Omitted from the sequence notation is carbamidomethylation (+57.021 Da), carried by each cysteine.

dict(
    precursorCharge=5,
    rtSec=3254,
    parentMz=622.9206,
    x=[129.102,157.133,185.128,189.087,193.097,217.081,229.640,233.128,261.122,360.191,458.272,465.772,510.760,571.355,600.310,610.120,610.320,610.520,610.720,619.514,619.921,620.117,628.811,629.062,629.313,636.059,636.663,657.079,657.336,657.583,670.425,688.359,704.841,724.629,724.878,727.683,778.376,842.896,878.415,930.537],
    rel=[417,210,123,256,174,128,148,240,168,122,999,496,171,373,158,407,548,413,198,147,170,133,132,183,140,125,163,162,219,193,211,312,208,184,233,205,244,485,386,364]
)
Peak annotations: 189.087 a2, 217.081 b2, 229.640 y4++, 360.191 int. PYV, 458.272 y4, 465.772 y8++, 571.355 y5, 610.120 precursor-CH4SO^5, 610.320 precursor-CH4SO^5 isotope, 610.520 precursor-CH4SO^5 2nd isotope, 610.720 precursor-CH4SO^5 3rd isotope, 619.514 precursor-NH3^5, 670.425 y6, 688.359 y19+++, 727.683 b20+++, 930.537 y8
Sequence: DTNSKKM[+15.9949]NLGVGAYRDDNGKPYVLPSVR (0.60)
Neutral mass: 3109.567 Da

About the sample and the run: The origin of the sample is Homo sapiens. Secretome and extracellular vesicle proteins from AML blast cultures were analysed by LC-MS/MS on a Q Exactive. Experimental condition: clinical group: acute myeloid leukemia; method: Q Exactive LC-MS/MS. The proteins were cleaved with trypsin. The data were collected using HCD fragmentation.